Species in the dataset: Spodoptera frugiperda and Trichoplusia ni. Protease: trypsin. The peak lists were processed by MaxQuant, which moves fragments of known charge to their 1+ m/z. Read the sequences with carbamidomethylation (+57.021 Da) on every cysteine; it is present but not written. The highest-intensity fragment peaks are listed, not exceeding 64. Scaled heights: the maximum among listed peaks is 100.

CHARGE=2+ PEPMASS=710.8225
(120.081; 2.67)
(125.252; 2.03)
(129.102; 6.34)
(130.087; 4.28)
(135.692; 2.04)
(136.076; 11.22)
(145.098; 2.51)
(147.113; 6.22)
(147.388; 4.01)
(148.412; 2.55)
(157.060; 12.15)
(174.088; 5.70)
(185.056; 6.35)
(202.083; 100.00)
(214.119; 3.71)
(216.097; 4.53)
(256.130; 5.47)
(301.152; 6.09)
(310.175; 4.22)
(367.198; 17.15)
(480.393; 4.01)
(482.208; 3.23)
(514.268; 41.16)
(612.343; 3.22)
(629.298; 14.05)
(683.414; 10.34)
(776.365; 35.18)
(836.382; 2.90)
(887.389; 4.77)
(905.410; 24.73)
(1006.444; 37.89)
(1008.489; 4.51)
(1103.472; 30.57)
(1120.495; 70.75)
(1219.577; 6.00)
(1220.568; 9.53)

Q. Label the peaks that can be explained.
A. 147.113 -> y1 | 310.175 -> y2 | 367.198 -> y3 | 514.268 -> y4 | 629.298 -> y5 | 776.365 -> y6 | 905.410 -> y7 | 1006.444 -> y8 | 1120.495 -> y9 | 1219.577 -> y10 | 202.083 -> b2 | 301.152 -> b3 | 129.102 -> y1-H2O | 130.087 -> y1-NH3 | 887.389 -> y7-H2O | 1103.472 -> y9-NH3 | 185.056 -> b2-NH3 | 174.088 -> a2 | 214.119 -> NV internal | 216.097 -> NT internal | 120.081 -> immonium F | 136.076 -> immonium Y

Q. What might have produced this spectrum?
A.
1) SNVNTEFDFGYK 99%